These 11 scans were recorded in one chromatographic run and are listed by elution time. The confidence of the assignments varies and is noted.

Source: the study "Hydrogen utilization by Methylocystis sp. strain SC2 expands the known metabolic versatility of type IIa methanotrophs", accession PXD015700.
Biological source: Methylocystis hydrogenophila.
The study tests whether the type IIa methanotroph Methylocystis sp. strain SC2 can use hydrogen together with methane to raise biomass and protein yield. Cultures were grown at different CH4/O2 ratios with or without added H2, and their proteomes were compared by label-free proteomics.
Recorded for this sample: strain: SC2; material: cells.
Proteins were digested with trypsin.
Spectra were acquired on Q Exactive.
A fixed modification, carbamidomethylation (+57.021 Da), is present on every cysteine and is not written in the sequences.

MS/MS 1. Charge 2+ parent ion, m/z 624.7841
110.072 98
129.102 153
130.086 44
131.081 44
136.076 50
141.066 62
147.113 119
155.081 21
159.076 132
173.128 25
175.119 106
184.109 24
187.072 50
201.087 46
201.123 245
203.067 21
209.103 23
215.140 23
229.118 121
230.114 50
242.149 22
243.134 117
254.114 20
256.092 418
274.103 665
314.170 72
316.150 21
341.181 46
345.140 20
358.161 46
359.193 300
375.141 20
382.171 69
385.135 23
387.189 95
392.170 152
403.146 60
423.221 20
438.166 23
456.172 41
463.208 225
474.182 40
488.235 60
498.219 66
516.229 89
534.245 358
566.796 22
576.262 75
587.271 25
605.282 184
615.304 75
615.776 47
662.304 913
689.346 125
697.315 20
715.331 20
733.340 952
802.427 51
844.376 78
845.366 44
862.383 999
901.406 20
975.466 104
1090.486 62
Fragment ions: none made
Candidate peptides: unknown

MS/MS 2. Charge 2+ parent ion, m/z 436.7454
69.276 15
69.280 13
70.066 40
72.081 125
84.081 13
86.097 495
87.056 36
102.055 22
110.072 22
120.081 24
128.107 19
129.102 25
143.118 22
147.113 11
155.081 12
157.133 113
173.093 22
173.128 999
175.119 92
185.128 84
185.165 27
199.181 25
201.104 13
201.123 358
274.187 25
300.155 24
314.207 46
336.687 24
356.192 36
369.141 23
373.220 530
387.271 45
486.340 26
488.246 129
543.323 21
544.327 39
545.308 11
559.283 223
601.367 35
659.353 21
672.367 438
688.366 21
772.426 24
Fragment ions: none made
Candidate peptides: no peptide assigned

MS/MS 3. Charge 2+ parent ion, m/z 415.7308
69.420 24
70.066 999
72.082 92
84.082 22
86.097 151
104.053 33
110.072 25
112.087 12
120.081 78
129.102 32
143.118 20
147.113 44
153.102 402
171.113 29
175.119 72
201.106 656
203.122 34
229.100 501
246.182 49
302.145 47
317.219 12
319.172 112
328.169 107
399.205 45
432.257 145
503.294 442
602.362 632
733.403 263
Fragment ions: none made
Candidate peptides: none found

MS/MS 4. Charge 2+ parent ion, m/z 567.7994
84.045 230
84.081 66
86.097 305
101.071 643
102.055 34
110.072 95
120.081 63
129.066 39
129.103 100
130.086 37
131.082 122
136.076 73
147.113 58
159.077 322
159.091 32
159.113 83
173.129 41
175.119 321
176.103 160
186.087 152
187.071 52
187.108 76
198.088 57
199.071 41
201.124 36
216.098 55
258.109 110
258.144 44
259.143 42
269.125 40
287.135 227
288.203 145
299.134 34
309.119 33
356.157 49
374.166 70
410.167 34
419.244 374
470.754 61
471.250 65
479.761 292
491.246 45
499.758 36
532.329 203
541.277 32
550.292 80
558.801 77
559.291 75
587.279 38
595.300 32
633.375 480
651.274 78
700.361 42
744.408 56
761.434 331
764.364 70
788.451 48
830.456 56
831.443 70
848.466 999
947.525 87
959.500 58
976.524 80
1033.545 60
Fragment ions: none made
Candidate peptides: unknown

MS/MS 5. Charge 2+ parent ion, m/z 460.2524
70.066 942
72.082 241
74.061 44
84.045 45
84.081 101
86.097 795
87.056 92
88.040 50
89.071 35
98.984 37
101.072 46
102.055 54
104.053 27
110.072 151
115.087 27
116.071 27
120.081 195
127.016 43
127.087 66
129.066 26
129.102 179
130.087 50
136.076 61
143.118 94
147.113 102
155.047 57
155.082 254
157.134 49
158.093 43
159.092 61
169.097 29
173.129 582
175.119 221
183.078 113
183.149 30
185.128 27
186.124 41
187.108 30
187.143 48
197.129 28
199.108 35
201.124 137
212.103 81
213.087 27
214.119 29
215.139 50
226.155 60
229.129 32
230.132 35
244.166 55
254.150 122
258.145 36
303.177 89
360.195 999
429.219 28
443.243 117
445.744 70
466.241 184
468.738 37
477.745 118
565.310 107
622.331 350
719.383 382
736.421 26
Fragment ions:
- y1+, 175.119
- y3+, 303.177
- y4+, 466.241
- y5+, 565.310
- y6+, 622.331
- y7+, 719.383
- y7++, 360.195
- b2+, 201.124
- y1-NH3+, 158.093
- y2-NH3+, 229.129
- a2+, 173.129
- GA-CO internal, 101.072
- PG-CO internal, 127.087
- GA internal, 129.066
- PG internal, 155.082
- PGV internal, 254.150
- imm P, 70.066
- imm V, 72.082
- imm L/I, 86.097
- imm Y, 136.076
Candidate peptides:
- SLPGVYGAR (high)
PTMs: none; Formula: C41H66N12O12; Mass error: -2.2 ppm; Intensity explained: 68%; Protein: Galactokinase (galK, A0ABX6EIL2)

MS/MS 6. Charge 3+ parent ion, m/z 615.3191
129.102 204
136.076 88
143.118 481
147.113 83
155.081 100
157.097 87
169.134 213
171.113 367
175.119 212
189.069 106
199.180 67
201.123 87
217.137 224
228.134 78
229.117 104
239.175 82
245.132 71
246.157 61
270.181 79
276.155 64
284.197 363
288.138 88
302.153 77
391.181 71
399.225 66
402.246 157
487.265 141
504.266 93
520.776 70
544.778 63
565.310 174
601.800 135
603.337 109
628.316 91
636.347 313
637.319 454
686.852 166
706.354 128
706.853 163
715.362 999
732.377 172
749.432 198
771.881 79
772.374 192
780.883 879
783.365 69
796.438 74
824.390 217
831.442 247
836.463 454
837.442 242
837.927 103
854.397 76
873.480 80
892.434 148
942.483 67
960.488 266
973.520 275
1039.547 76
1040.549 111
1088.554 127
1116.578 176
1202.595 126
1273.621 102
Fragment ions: none made
Candidate peptides: no reliable match

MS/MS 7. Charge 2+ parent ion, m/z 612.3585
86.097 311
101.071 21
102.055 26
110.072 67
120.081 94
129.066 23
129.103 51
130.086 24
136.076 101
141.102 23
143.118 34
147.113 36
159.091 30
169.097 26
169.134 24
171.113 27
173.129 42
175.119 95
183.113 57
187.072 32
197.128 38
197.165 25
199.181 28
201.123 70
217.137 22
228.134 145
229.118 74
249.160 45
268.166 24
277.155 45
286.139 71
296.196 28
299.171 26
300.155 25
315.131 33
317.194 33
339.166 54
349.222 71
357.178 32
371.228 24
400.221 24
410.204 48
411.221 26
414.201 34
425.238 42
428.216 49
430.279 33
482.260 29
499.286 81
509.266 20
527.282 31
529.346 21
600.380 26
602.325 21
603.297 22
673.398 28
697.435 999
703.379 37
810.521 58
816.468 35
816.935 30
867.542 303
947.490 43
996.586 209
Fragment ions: none made
Candidate peptides: unknown

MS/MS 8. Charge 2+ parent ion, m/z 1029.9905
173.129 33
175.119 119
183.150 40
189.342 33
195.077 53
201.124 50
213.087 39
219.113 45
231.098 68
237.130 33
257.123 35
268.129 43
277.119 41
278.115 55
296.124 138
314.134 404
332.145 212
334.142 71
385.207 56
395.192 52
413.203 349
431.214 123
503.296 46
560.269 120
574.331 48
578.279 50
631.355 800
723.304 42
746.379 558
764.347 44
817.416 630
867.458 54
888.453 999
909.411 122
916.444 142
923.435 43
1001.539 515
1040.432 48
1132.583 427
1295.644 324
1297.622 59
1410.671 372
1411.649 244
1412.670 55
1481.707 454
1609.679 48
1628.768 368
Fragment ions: none made
Candidate peptides: unknown

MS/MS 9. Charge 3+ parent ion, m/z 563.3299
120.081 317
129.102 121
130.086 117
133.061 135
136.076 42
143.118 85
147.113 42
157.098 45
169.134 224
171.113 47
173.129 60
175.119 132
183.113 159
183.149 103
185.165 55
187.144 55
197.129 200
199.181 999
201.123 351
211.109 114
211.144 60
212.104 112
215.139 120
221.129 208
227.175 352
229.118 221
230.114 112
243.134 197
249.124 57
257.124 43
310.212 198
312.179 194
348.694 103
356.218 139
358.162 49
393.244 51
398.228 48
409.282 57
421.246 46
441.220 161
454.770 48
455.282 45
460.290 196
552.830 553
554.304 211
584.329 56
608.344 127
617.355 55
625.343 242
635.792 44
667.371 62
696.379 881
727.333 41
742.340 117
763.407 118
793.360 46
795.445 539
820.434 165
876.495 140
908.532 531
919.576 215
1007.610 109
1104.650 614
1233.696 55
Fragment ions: none made
Candidate peptides: unassigned

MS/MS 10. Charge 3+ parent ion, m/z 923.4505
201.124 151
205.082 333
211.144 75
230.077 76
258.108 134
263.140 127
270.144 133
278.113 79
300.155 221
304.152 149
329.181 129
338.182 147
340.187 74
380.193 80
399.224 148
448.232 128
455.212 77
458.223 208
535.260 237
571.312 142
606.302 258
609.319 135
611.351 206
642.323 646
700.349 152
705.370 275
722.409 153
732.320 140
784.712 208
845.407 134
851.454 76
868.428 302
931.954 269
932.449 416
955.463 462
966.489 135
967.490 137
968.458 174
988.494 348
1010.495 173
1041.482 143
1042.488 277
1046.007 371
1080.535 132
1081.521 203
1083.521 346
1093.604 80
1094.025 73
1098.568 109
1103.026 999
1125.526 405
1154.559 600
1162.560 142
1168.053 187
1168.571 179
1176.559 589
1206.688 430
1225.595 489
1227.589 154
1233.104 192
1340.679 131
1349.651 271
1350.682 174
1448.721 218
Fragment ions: none made
Candidate peptides: no peptide assigned

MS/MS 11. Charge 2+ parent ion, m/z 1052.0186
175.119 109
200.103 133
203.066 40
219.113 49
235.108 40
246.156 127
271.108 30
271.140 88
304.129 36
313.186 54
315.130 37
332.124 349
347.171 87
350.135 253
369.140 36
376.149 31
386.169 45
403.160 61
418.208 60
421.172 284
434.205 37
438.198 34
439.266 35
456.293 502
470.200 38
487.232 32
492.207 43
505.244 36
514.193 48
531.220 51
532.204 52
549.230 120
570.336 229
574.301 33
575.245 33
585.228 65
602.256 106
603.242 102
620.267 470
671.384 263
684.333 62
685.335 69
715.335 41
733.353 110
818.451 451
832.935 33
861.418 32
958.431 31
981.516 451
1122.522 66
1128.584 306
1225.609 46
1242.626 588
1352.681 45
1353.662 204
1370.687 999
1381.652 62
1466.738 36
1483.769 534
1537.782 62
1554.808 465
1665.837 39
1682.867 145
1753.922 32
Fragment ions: none made
Candidate peptides: no peptide assigned